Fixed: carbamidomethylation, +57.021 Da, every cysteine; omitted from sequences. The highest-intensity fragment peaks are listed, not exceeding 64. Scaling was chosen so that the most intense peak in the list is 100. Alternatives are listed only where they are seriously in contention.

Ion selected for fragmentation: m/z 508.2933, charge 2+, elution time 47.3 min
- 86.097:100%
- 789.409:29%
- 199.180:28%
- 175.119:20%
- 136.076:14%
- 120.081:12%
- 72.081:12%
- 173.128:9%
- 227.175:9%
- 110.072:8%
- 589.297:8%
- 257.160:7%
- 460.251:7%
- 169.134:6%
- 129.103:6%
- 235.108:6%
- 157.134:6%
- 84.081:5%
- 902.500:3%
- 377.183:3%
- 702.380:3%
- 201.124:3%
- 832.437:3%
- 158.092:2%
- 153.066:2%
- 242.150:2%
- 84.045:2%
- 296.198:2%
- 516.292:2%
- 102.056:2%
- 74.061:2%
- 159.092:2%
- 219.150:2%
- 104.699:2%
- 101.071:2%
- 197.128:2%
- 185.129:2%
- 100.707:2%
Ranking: {"ILSIEGVER": "firm"}
Mods: none
Intensity explained: 71%
Bonds covered: 6 of 8
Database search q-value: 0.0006
Neutral mass: 1014.572 Da
Fragment annotation: y1 = 175.119 | y4 = 460.251 | y5 = 589.297 | y6 = 702.380 | y7 = 789.409 | y8 = 902.500 | b2 = 227.175 | y1-17 = 158.092 | b3-18 = 296.198 | a2 = 199.180 | int LS-28 = 173.128 | int LS = 201.124 | Imm-V = 72.081 | Imm-E-18 = 84.045 | Imm-L/I = 86.097 | Imm-E = 102.056

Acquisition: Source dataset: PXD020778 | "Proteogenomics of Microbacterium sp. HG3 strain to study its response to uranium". Derived from Microbacterium sp. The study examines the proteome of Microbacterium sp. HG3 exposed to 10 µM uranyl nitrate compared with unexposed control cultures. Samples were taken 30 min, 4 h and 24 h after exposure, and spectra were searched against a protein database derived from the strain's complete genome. The sample: strain: HG3. Cleavage enzyme: trypsin. Acquisition instrument: Q Exactive HF.